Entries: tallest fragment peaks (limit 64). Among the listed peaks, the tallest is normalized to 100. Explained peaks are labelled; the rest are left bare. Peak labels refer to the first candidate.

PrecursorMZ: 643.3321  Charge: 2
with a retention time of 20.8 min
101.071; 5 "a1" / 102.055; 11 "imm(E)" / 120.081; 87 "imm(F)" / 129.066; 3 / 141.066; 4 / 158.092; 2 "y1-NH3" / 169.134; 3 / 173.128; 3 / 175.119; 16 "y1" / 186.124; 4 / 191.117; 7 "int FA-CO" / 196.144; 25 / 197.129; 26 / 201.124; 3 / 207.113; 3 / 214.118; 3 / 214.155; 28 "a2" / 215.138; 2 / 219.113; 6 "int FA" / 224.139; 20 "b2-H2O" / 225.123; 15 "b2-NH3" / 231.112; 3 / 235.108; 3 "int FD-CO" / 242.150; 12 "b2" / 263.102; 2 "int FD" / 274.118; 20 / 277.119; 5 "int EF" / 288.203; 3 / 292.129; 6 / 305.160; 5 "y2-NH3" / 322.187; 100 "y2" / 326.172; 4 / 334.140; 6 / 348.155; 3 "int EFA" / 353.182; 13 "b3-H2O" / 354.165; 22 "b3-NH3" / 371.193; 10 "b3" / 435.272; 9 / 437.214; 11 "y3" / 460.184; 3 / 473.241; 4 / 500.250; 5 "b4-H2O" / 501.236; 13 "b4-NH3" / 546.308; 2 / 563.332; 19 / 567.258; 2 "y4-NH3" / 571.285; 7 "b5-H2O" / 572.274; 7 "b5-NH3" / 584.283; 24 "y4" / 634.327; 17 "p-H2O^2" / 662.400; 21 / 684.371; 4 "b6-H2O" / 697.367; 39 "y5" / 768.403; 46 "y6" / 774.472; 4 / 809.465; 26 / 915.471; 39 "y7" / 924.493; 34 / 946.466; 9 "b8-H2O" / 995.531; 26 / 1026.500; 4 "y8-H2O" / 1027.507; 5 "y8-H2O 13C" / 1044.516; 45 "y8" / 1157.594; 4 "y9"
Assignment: QLEFALFDFR
Confidence: almost certain
Modifications: none; Molecular formula: C62H88N14O16; Calculated mass: 1284.6503 Da; Share of listed intensity explained: 71%; Bonds covered: 9 of 9; Precursor neutral mass: 1284.650 Da

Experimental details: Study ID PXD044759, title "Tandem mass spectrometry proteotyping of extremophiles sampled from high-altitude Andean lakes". The sample: organism: unclassified Chromatiaceae bacterium; strain: isolate SS13; material: cells. Proteolysis was carried out with trypsin. Analysis was carried out on Q Exactive HF.